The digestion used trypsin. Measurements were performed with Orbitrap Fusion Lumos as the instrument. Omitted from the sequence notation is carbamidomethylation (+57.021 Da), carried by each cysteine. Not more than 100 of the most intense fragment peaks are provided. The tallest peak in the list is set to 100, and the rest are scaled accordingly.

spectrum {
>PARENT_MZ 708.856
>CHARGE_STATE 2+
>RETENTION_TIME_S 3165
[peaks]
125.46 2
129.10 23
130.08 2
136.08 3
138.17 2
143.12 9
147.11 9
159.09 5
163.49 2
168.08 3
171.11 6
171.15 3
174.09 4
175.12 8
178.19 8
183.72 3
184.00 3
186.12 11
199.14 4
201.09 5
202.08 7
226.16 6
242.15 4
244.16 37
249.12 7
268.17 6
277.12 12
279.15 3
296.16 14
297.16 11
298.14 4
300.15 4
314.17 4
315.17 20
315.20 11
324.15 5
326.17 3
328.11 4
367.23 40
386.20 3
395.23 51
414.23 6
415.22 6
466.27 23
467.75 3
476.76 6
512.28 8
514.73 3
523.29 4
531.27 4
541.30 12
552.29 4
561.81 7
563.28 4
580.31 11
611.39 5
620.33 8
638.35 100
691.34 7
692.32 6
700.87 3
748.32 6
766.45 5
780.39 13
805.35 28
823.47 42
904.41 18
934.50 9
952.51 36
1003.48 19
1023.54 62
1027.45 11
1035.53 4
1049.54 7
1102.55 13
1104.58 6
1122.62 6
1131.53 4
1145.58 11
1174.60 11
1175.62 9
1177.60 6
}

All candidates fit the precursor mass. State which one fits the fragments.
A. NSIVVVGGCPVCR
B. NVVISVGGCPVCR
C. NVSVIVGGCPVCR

Choice A, NSIVVVGGCPVCR. The b and y ions that match come to 10 for A, 5 for B and 5 for C.

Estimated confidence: 99%
Peak labels: 175.12 is y(1), 531.27 is y(4), 748.32 is y(6), 805.35 is y(7), 904.41 is y(8), 1003.48 is y(9), 1102.55 is y(10), 202.08 is b(2), 315.17 is b(3), 414.23 is b(4), 297.16 is b(3)-H2O, 298.14 is b(3)-NH3, 174.09 is a(2)